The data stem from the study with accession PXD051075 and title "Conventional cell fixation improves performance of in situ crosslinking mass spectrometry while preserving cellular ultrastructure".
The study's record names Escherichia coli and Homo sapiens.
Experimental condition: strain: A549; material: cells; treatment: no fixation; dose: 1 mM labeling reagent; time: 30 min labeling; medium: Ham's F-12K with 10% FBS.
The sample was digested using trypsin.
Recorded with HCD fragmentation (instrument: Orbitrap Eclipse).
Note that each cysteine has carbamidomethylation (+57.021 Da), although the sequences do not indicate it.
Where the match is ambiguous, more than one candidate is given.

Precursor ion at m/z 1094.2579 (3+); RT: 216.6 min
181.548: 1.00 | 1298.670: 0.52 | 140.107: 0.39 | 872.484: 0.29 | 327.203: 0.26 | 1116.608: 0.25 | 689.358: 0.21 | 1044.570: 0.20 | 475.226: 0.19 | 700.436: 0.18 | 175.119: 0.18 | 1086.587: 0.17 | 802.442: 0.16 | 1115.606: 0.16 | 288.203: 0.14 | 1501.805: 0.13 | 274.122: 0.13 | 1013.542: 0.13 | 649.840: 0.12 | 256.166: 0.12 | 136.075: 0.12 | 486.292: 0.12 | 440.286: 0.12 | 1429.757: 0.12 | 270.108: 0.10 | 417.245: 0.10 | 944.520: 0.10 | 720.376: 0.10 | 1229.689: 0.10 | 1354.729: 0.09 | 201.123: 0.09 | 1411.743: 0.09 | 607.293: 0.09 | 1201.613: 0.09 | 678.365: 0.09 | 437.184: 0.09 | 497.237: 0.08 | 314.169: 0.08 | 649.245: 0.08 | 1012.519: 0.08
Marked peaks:
* 175.119 = y1
* 201.123 = IS internal
* 256.166 = b2
* 288.203 = y2
* 314.169 = AEL internal
* 327.203 = b3
* 417.245 = y3
* 440.286 = b4
* 700.436 = y6
* 872.484 = y8
* 1012.519 = b10
* 1044.570 = y10
* 1115.606 = y11
* 1354.729 = b13
* 1411.743 = y14-H2O
* 1429.757 = y14
Matches:
#1 K[+56.0262]AAIISAEGDSK[+56.0262]AAELIANSLATAGDGLIELR (35%)
#2 [+56.0262]-KAAIISAEGDSK[+56.0262]AAELIANSLATAGDGLIELR (5%)